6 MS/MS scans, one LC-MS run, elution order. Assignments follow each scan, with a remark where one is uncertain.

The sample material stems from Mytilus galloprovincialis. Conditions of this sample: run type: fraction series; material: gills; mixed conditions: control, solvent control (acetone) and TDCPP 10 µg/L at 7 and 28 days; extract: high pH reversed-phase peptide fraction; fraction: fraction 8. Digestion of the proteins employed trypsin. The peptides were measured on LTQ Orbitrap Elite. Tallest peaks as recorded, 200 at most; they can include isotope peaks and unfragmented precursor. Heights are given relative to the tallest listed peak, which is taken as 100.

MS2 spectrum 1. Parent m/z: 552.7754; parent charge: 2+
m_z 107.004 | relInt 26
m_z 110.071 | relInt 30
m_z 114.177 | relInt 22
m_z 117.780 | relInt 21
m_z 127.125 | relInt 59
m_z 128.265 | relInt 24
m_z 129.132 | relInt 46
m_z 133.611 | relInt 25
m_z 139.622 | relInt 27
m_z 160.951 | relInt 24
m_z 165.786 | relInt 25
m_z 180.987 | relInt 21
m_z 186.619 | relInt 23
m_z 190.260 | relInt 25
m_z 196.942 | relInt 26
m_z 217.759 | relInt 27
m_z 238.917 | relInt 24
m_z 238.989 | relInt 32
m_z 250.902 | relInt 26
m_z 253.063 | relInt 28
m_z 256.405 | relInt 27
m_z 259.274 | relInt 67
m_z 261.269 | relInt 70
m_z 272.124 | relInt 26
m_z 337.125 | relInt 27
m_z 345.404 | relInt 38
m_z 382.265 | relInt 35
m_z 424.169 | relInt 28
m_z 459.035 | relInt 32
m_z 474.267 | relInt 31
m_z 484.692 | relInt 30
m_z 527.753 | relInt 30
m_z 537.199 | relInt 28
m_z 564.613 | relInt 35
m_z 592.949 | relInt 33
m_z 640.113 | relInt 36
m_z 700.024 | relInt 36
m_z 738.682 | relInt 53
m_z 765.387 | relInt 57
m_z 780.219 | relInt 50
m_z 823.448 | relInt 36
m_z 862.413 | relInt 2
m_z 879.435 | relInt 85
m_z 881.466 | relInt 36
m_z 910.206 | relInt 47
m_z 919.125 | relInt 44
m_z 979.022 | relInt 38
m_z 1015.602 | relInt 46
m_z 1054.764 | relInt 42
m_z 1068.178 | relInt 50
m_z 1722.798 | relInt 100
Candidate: unassigned

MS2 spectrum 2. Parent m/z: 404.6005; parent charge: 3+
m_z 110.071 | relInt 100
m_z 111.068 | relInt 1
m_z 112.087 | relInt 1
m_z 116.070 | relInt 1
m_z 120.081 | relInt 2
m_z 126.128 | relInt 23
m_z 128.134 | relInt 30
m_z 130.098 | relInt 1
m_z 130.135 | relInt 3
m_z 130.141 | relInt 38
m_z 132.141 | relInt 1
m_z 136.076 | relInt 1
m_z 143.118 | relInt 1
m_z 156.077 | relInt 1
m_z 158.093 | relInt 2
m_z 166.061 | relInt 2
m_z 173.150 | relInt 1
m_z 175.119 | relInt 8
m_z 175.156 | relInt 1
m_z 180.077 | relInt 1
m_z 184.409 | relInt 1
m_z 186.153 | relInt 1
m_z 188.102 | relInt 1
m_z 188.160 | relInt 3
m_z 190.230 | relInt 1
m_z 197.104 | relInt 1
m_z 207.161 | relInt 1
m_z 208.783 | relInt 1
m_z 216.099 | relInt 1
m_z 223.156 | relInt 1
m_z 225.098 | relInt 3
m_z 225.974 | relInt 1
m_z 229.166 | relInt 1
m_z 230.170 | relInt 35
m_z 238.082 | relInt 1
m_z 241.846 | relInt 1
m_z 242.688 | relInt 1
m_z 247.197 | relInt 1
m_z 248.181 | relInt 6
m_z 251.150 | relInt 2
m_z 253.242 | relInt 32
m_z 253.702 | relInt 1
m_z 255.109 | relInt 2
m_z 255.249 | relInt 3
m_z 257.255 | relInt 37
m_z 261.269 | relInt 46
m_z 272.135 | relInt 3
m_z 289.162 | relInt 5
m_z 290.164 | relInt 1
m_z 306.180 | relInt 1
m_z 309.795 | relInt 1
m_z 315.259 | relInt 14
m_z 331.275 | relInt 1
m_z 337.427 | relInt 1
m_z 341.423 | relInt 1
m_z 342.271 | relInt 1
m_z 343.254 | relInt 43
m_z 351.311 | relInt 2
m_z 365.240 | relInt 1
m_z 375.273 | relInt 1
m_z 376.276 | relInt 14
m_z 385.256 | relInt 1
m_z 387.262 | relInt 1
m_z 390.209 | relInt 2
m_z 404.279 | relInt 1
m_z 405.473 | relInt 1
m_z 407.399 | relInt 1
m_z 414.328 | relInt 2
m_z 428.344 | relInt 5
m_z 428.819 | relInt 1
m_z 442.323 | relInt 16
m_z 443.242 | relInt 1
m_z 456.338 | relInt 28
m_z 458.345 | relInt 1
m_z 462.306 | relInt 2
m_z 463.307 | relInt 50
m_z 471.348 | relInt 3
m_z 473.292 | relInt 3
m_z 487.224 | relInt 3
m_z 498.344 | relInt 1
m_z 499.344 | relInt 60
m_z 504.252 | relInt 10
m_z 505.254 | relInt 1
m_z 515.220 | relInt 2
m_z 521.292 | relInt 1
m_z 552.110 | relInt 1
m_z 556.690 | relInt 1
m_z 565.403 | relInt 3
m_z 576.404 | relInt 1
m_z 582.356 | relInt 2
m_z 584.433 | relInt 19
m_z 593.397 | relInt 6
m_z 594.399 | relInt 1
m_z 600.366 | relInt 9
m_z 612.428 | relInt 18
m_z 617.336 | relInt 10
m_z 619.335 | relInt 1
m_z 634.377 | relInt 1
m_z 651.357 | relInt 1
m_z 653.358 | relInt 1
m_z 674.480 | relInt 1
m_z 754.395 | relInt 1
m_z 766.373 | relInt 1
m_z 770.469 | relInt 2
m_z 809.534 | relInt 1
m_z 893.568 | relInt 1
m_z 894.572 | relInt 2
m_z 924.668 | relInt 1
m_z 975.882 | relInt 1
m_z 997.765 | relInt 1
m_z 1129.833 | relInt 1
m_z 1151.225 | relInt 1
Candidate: [+229.1629]-LVGIHSK[+229.1629]
Confidence: 90%
Elemental formula: C50[13C]8H100N12[15N]2O13 | Matched intensity: 63% | Cleavages seen: 6 of 6
What each peak is: imm H 110.07; b3 499.34; y2 463.31; b1 343.25; reporter ion 130.14; whole tag 230.17; reporter ion 128.13; reporter ion 126.13; a4 584.43; b4 612.43; b2 442.32; a1 315.26; y1 376.28; y3 600.37; reporter ion 130.14; HS internal 225.10; a3 471.35; a2 414.33; y5 770.47; IH internal 251.15; y3-H2O 582.36; HS-CO internal 197.10; IH-CO internal 223.16
Looks chimeric with: [+229.1629]-LLHLNTNR (3+, m/z 403.91): y1 175.12; y2 289.16; y3 390.21; b2 456.34; y4 504.25; b3 593.40; y5 617.34; y6 754.40

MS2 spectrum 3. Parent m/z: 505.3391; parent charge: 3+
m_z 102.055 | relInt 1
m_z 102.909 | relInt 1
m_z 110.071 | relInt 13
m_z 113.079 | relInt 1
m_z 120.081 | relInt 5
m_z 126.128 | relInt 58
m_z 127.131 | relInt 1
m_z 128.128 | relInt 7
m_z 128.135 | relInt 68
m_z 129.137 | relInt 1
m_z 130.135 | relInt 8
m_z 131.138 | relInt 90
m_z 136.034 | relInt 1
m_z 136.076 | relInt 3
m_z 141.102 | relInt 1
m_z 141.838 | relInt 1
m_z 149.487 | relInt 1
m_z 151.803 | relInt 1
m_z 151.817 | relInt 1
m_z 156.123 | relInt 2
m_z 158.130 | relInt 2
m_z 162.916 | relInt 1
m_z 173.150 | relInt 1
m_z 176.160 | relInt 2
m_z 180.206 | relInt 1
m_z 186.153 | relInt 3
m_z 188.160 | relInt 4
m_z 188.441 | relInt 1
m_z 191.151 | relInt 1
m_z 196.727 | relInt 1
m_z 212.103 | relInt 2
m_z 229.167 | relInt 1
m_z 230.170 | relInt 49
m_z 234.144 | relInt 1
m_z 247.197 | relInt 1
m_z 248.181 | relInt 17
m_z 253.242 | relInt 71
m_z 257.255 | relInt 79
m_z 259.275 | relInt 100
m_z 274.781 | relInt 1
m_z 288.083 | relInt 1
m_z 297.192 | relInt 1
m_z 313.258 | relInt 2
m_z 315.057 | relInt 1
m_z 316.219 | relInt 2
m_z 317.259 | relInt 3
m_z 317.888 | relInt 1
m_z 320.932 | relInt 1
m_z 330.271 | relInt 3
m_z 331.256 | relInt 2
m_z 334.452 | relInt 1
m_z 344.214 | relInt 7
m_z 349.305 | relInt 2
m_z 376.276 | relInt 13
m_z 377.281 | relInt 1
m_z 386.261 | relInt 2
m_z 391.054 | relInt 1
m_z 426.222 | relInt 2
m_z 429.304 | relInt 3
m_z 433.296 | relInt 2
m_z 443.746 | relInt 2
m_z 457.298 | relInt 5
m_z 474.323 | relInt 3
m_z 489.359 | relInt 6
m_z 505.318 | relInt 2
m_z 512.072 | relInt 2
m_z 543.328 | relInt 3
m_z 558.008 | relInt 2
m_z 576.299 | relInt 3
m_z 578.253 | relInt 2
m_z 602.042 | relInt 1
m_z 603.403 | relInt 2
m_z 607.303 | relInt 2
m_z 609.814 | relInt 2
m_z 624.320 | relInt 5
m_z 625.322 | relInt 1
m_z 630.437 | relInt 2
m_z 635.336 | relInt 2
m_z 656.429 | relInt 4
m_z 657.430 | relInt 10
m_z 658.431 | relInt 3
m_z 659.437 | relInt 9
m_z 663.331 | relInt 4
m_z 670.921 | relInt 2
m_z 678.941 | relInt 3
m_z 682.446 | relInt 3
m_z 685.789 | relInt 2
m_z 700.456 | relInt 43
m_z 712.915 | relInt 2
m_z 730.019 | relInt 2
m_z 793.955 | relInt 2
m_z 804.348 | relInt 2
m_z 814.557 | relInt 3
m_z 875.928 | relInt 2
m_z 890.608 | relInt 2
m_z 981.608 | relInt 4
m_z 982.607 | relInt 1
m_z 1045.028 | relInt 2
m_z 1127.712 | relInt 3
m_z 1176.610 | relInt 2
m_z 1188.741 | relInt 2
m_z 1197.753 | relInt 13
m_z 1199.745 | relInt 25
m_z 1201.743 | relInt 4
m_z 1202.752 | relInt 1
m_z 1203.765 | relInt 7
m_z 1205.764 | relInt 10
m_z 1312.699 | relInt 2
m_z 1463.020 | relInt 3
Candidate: [+229.1629]-NLK[+229.1629]PNLK[+229.1629]
Confidence: 90%
Elemental formula: C61[13C]12H127N14[15N]3O16 | Matched intensity: 42% | Cleavages seen: 6 of 6
What each peak is: reporter ion 131.14; reporter ion 128.14; reporter ion 126.13; whole tag 230.17; y4 700.46; y1 376.28; reporter ion 130.14; b1 344.21; reporter ion 128.13; y2 489.36; b2 457.30; a2 429.30; b3 814.56; y4-H2O 682.45; y3 603.40; a1 316.22; y1 M+1 377.28; reporter ion 129.14; reporter ion 127.13

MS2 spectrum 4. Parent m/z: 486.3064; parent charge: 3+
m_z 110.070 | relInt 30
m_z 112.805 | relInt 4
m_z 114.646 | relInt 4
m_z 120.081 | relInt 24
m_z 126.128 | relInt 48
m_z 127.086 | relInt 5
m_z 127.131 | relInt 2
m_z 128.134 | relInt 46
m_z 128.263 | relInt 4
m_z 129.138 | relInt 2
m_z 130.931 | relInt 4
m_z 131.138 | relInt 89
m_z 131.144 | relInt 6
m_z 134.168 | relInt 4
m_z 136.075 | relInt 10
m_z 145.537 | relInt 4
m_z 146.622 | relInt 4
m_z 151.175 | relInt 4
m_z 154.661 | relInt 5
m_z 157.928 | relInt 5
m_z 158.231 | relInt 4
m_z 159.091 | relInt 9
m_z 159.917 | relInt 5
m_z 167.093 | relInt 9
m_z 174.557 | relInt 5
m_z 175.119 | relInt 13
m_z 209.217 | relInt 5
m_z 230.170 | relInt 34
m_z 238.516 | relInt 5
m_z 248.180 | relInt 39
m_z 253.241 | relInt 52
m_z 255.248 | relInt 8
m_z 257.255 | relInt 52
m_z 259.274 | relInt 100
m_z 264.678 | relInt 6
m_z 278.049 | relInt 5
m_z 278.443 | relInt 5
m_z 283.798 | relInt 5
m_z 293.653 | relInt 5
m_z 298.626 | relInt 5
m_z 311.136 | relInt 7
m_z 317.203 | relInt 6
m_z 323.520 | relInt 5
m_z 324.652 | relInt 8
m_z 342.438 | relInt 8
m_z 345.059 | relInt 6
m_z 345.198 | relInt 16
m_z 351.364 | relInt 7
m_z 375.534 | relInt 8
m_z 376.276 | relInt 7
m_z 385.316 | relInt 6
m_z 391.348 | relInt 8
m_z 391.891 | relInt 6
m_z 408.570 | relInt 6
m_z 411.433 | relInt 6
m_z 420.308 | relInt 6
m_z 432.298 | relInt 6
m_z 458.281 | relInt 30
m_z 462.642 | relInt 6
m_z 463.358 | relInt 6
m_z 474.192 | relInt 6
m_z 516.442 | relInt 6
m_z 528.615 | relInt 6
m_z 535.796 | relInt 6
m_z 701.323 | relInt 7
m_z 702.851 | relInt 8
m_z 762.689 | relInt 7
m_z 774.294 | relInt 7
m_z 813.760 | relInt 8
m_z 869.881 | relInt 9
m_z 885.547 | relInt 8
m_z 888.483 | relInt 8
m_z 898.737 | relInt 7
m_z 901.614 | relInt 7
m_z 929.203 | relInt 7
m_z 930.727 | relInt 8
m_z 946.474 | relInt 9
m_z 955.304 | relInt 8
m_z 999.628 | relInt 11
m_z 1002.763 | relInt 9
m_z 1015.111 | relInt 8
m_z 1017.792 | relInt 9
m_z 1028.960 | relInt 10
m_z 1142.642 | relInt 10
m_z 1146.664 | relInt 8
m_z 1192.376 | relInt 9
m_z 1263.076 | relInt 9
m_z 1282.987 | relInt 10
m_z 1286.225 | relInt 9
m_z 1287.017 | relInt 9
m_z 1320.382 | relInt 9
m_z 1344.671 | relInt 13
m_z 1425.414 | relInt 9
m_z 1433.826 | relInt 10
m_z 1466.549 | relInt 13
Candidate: none found

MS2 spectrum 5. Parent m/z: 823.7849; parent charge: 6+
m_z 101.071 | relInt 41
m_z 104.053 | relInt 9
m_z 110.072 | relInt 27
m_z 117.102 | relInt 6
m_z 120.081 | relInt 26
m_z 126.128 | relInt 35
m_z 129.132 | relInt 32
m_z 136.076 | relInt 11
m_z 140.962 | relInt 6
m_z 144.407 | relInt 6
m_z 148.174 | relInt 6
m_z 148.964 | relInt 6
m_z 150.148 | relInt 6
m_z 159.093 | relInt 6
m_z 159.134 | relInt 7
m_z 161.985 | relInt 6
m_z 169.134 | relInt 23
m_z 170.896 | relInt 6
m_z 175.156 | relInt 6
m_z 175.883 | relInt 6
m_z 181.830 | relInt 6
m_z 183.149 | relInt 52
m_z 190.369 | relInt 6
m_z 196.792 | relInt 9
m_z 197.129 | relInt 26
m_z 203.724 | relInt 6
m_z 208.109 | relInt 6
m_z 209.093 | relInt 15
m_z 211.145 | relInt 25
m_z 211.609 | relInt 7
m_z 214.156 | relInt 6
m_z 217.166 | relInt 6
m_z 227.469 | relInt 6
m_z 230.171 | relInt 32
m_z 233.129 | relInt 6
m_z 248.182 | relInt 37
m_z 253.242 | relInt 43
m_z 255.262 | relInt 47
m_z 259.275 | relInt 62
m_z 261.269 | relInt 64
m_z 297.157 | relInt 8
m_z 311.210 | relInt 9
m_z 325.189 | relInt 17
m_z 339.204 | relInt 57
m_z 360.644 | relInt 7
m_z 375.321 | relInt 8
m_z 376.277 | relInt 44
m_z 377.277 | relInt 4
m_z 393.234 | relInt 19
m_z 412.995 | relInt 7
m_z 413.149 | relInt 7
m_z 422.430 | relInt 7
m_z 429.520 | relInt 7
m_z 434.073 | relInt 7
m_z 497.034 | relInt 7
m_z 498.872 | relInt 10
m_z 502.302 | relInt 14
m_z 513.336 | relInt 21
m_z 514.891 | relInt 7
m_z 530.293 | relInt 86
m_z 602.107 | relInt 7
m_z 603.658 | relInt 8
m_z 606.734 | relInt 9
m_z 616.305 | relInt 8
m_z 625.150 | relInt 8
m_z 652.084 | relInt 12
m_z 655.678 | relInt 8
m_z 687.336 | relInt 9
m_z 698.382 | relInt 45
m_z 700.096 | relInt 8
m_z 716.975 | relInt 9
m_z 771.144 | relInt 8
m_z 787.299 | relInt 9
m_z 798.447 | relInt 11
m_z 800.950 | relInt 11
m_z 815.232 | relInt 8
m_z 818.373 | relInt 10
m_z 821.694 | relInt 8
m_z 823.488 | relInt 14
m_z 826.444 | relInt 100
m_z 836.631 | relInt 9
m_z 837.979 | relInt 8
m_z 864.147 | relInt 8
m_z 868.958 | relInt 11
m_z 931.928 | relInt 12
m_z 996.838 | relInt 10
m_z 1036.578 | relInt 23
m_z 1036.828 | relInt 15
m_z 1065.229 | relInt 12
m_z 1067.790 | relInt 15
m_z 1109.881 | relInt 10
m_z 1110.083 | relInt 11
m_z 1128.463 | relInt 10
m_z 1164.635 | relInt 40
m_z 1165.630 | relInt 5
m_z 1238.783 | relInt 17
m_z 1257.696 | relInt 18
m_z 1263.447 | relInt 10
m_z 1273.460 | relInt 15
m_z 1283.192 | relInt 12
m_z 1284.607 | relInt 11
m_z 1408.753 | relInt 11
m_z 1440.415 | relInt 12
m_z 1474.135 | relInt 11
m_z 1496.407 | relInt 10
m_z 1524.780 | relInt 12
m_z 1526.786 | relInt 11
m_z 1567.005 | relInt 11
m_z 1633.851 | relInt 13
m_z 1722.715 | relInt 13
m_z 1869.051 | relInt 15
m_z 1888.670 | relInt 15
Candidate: [+229.1629]-YHPAQPLQPIQPVQPFGFSQQFRPAPIQPRPEYIEIHK[+229.1629]
Confidence: 60%
What each peak is: b5 826.44; b2 530.29; QPL internal 339.20; b4 698.38; y1 376.28; imm Q 101.07; b8 1164.64; reporter ion 126.13; whole tag 230.17; reporter ion 129.13; imm H 110.07; imm F 120.08; b7 1036.58; y2 513.34; b1 393.23; y8 1257.70; QPV internal 325.19; a2 502.30; imm Y 136.08; a5 798.45; PAQ internal 297.16; b8 M+1 1165.63; y1 M+1 377.28

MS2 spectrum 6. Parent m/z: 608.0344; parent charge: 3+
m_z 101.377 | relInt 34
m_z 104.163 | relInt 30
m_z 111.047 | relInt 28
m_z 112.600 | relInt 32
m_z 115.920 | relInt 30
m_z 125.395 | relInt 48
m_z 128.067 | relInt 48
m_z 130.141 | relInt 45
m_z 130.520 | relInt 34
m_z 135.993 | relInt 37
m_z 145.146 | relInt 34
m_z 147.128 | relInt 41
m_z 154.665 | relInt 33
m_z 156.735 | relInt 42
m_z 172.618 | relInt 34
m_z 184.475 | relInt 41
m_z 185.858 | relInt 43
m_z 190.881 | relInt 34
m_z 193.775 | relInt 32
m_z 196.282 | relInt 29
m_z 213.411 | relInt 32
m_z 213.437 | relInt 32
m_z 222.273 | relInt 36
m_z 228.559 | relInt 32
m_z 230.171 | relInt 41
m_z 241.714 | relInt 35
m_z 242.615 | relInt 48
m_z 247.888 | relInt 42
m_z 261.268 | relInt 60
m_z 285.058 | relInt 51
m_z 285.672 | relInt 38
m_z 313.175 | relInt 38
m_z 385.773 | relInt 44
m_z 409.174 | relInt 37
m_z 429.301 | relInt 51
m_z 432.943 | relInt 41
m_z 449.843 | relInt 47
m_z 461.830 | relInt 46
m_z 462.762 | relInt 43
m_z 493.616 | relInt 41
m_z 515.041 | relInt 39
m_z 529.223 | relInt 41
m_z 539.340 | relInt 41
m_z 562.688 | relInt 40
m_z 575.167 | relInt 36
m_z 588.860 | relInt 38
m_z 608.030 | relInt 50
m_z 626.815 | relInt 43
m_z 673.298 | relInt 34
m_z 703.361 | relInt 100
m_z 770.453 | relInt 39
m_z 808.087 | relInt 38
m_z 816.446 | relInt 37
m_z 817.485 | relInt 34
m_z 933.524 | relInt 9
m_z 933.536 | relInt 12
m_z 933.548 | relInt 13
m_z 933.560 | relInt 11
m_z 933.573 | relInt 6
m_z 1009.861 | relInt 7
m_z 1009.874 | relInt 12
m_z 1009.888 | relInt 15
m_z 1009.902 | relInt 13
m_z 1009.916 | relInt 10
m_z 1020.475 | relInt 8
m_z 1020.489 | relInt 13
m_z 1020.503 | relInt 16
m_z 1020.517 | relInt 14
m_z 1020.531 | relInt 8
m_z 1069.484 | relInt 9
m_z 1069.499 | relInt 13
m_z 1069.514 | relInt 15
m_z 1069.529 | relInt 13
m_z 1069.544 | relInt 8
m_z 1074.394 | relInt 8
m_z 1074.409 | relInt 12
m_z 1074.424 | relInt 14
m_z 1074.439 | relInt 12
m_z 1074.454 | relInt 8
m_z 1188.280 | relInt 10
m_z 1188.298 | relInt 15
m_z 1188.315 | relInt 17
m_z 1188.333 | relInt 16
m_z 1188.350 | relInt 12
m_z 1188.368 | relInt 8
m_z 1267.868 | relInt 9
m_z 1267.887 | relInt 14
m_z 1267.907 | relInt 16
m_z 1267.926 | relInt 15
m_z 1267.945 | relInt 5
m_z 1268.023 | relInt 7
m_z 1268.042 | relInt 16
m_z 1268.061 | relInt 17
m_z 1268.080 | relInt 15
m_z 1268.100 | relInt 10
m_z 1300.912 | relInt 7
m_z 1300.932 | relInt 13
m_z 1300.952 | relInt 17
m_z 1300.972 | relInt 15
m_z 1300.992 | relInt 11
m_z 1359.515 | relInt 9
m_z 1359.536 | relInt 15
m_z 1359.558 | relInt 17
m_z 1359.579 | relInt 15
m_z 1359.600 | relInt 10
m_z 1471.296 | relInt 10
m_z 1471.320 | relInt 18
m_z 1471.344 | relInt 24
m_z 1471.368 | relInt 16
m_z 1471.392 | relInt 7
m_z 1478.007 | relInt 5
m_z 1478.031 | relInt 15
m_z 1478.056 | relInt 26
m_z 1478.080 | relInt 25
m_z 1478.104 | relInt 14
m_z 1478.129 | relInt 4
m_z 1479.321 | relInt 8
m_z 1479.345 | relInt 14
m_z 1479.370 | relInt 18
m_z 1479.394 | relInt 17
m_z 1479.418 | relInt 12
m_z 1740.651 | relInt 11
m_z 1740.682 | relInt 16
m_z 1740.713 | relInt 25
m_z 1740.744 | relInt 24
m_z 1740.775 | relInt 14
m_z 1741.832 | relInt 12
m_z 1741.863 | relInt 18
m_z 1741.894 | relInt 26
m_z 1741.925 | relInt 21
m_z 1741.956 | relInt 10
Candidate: unassigned